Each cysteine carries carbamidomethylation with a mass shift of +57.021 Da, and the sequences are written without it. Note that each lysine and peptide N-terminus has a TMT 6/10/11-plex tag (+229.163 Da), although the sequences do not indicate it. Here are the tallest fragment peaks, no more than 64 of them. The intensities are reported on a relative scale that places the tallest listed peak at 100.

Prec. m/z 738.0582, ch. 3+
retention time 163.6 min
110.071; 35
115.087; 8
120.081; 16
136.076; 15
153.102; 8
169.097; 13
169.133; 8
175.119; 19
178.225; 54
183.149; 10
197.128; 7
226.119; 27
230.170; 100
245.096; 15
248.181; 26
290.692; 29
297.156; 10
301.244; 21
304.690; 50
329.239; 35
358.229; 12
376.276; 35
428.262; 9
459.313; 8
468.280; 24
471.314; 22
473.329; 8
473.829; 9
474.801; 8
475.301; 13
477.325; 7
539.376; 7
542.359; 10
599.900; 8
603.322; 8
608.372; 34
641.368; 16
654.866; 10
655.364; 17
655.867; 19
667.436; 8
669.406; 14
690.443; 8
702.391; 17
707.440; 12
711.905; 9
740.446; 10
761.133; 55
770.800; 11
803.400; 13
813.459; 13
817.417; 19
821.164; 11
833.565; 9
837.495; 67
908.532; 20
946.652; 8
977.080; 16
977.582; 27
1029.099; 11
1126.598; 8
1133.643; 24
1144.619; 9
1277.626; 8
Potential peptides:
* QIHVIDMDTIDVSNLNR (confidence 0.99)
Chemical formula: C91[13C]4H159N26[15N]O31S
Calculated monoisotopic mass: 2211.1521 Da
Matched intensity: 30%
Backbone bonds with an ion: 9 of 16
Organism: Mus musculus
Neutral mass: 2211.153 Da
Assignments: 110.071 = Imm-H | 175.119 = y1 | 230.170 = tag ion | 304.690 = b3++ | 358.229 = b1 | 468.280 = b6++ | 471.314 = b2 | 603.322 = y5 | 608.372 = b3 | 702.391 = y6 | 707.440 = b4 | 817.417 = y7 | 1277.626 = y11

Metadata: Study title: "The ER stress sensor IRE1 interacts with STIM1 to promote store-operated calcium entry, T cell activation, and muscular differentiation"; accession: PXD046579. The biological material was derived from Mus musculus. Conditions of this sample: strain: mouse embryonic fibroblasts; material: cells; medium: 25 mM glucose medium; extract: Fe-NTA phosphopeptide enrichment; mixed genotypes: IRE1 knockout and IRE1 knockout with IRE1-HA re-expression. Digested with trypsin. Mass spectrometer: Orbitrap Fusion Lumos. Fragmentation method: HCD.